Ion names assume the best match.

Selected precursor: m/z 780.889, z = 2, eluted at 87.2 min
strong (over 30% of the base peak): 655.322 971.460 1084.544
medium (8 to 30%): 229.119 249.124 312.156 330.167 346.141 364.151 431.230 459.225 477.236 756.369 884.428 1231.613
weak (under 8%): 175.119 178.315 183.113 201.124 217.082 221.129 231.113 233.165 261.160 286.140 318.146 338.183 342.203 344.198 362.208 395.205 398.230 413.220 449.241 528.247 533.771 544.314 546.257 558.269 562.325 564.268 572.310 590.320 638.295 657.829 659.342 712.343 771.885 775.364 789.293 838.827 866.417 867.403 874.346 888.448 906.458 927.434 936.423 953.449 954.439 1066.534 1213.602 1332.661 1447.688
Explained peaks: 175.12 y(1), 338.18 y(2), 395.21 y(3), 558.27 y(4), 655.32 y(5), 756.37 y(6), 884.43 y(7), 971.46 y(8), 1084.54 y(9), 1231.61 y(10), 1332.66 y(11), 1447.69 y(12), 229.12 b(2), 330.17 b(3), 477.24 b(4), 590.32 b(5), 906.46 b(8), 638.30 y(5)-NH3, 866.42 y(7)-H2O, 867.40 y(7)-NH3, 953.45 y(8)-H2O, 954.44 y(8)-NH3, 1066.53 y(9)-H2O, 533.77 y(9)-H2O++, 1213.60 y(10)-H2O, 657.83 y(11)-H2O++, 312.16 b(3)-H2O, 459.23 b(4)-H2O, 572.31 b(5)-H2O, 659.34 b(6)-H2O, 888.45 b(8)-H2O, 201.12 a(2), 449.24 a(4), 562.33 a(5), 771.89 precursor-H2O++, 217.08 internal DT, 221.13 internal TF-CO, 231.11 internal TF-H2O, 233.17 internal FL-CO, 249.12 internal TF, 261.16 internal FL, 318.15 internal PYG, 344.20 internal TFL-H2O, 346.14 internal DTF-H2O, 362.21 internal TFL, 364.15 internal DTF
Shortlist:
1) IDTFLSQTPYGYR (prob. 99%)
Calculated mass: 1559.7620 Da | Explained intensity: 92% | Source protein: Glutaminyl-peptide cyclotransferase (QPCT, Q16769) | Species: Homo sapiens | Neutral mass: 1559.763 Da

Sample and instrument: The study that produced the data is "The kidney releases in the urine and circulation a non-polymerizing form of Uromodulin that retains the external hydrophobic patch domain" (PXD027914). Origin (species): Homo sapiens. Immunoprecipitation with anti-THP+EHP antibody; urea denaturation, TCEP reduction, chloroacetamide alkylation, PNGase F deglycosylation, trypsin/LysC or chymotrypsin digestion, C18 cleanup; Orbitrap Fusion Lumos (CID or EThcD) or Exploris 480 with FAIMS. Sample conditions: method: Orbitrap Fusion Lumos, trypsin digest, EThcD. Peptides were produced with trypsin as the protease. Fragmentation | HCD.